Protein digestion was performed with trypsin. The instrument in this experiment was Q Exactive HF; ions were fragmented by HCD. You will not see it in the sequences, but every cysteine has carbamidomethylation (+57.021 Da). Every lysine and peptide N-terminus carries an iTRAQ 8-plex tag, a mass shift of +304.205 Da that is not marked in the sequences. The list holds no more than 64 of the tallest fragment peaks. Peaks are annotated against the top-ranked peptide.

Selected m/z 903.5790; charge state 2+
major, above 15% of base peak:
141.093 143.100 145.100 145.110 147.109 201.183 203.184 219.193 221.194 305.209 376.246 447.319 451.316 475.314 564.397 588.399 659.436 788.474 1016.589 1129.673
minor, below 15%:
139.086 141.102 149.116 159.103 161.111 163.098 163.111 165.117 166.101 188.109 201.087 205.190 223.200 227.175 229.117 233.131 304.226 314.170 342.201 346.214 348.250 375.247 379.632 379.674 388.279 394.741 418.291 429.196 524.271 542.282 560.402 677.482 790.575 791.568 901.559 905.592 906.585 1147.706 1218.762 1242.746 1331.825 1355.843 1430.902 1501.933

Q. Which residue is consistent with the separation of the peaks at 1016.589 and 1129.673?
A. The interval measures 113.084 and matches leucine or isoleucine (L/I), residue mass 113.084.

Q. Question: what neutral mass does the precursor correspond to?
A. 1805.143 Da [(m/z − 1.00728) × 2].

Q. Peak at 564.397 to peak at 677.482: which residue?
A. It works out to 113.085, which fits leucine or isoleucine (L/I) (residue mass 113.084).

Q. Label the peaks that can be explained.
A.
451.316,y1 +K
564.397,y2 +L
677.482,y3 +L
790.575,y4 +L
905.592,y5 +D
1147.706,y7 +EL
1218.762,y8 +A
1331.825,y9 +L
1430.902,y10 +V
376.246,b1 +A
475.314,b2 +V
588.399,b3 +L
659.436,b4 +A
788.474,b5 +E
901.559,b6 +L
1016.589,b7 +D
1129.673,b8 +L
1242.746,b9 +L
1355.843,b10 +L
348.250,a1
447.319,a2
560.402,a3
201.087,internal-AE
227.175,internal-LL
229.117,internal-LD
314.170,internal-LAE
342.201,internal-LDL
429.196,internal-AELD
305.209,cleaved tag

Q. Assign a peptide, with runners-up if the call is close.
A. AVLAELDLLLK
Chance of being right: 99%

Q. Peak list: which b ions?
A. b1, b2, b3, b4, b5, b6, b7, b8, b9 and b10.